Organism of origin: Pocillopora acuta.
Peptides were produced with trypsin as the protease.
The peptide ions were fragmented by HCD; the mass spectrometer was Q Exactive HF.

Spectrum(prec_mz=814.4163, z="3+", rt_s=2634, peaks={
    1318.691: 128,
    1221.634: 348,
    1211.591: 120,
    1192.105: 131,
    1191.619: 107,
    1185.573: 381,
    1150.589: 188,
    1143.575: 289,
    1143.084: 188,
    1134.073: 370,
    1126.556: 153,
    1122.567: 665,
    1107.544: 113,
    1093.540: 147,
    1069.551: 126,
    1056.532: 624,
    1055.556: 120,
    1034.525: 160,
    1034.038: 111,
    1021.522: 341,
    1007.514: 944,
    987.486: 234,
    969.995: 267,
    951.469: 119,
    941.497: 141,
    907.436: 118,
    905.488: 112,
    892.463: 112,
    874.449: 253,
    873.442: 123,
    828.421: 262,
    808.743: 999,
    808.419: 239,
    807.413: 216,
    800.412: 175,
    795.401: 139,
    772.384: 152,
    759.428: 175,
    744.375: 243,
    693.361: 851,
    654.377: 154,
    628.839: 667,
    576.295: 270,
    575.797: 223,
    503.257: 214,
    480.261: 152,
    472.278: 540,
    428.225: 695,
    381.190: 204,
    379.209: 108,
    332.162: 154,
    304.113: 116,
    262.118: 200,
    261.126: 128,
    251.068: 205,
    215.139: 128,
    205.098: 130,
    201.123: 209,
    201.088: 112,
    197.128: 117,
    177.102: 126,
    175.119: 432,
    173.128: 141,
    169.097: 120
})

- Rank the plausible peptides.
  RVGDIASELDELRNQLEQAER (very strong)

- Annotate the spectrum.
  prec-NH3+++ 808.743 | y17++ 1007.514 | y11++ 693.361 | b4+ 428.225 | y10++ 628.839 | b10+ 1056.532 | y1+ 175.119 | b11+ 1185.573 | b20++ 1134.073 | y9+ 1143.575 | b17++ 969.995 | b8+ 828.421 | prec-H2O+++ 808.419 | y8+ 987.486 | y13++ 807.413 | y4+ 503.257 | y9-NH3+ 1126.556 | y19++ 1093.540 | b9+ 941.497 | b19++ 1069.551 | y7+ 873.442 | int AE 201.088

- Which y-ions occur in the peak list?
  y1, y4, y7, y8, y9, y10, y11, y13, y17 and y19.

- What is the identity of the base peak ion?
  The peak at m/z 808.743 is the ion prec-NH3+++, which here means the whole peptide after loss of ammonia.

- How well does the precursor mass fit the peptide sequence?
  The computed m/z is 814.4175; the error is therefore -1.5 ppm.